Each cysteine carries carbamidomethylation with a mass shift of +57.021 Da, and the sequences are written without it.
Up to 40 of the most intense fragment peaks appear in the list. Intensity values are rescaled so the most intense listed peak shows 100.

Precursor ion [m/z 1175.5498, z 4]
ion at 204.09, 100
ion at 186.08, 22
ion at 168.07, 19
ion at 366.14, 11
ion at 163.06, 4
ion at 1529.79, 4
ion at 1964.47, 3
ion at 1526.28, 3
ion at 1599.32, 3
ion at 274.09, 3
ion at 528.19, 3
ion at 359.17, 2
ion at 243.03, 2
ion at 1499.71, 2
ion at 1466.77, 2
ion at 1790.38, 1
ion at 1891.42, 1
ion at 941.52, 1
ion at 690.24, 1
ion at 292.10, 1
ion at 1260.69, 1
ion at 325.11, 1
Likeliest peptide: no reliable match

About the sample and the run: Enzyme: trypsin. Ion dissociation was performed by HCD.